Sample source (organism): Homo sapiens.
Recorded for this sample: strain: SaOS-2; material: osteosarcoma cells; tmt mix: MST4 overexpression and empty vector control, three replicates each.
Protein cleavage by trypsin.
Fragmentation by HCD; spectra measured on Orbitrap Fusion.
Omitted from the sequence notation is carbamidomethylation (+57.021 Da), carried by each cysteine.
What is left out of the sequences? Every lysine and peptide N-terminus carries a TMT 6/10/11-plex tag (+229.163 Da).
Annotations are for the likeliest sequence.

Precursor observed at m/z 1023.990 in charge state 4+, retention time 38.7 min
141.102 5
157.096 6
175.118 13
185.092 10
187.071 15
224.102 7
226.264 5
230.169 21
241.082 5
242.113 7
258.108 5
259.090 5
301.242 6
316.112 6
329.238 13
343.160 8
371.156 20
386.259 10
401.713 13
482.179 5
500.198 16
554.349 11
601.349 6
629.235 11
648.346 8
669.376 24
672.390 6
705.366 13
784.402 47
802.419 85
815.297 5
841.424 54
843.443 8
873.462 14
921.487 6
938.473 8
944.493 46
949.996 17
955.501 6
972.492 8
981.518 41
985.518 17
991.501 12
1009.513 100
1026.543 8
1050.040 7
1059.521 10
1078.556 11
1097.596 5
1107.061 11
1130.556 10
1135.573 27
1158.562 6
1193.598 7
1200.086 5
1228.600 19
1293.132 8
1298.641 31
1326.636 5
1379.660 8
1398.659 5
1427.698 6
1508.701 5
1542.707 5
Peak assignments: y1 +R 175.118; y6 648.346; y7 +G 705.366; y8 +P 802.419; y8++ 401.713; y9 +A 873.462; y10 +A 944.493; y11 +D 1059.521; y12 +A 1130.556; y14 +PA 1298.641; y15 +E 1427.698; y17++ +GK 921.487; y18++ +G 949.996; y19++ +A 985.518; y20++ +E 1050.040; y21++ +G 1078.556; y22++ +G 1107.061; y23++ +G 1135.573; y24++ +E 1200.086; y25++ +G 1228.600; y26++ +E 1293.132; y31++ 1542.707; b1 +V 329.238; b2 +G 386.259; b4 +PA 554.349; b5 +D 669.376; b6 +D 784.402; b7 +G 841.424; b8 +P 938.473; b9 +A 1009.513; b11 +PS 1193.598; b13 +GE 1379.660; b14 +E 1508.701; b9-H2O 991.501; a1 301.242; a9 981.518; int. PS-CO 157.096; int. PS 185.092; int. AD 187.071; int. PSG-H2O 224.102; int. EE-H2O 241.082; int. PSG 242.113; int. GEA 258.108; int. EE 259.090; int. GEE 316.112; int. PSGE 371.156; int. PSGEE 500.198; int. GGKE 601.349; int. PSGEEE 629.235; cleaved tag 230.169
Best candidate: VGPADDGPAPSGEEEGEGGGEAGGKEPAADAAPGPSAAFR, probability 99%
Modifications: only the fixed ones; Elemental formula: C167[13C]8H268N46[15N]2O65; Bond coverage: 30 of 39; Source protein: General transcription factor 3C polypeptide 4 (GTF3C4, Q9UKN8); Position in protein: 9-48; Precursor neutral mass: 4091.931 Da